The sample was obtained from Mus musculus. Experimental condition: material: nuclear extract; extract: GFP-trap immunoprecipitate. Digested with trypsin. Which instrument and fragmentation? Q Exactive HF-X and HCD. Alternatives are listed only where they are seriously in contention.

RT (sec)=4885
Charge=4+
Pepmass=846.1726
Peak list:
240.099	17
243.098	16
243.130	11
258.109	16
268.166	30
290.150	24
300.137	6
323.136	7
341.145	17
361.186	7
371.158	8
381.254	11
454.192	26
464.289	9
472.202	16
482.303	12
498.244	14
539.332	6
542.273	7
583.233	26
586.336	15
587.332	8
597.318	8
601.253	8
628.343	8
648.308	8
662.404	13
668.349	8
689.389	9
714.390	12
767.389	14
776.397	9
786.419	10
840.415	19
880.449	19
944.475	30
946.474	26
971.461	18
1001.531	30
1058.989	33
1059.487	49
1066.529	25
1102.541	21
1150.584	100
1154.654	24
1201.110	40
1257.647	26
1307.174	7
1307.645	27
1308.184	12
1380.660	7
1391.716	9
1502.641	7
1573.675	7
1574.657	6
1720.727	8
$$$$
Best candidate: (+42.01)-AEQTEPAVITPAMLEEEEQLEAAGLEKERK
Match confidence: probable
Other candidates: none
PTMs: acetylation on the N-terminus; Elemental formula: C144H237N37O54S; Calculated mass: 3380.6657 Da; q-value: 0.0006; Source protein: Lymphocyte-specific helicase (Hells, Q60848); Taxon: Mus musculus; Neutral mass: 3380.661 Da
Explained peaks:
243.098,b2
268.166,y6(3+)
300.137,int. PAM
371.158,b3
381.254,int. PAVI
454.192,b4-H2O
472.202,b4
482.303,int. PAVIT
583.233,b5-H2O
601.253,b5
689.389,y5
767.389,y20(3+)
944.475,y16(2+)
1066.529,y18(2+)
1150.584,y20(2+)
1201.110,y21(2+)
1257.647,y22(2+)
1307.174,y23(2+)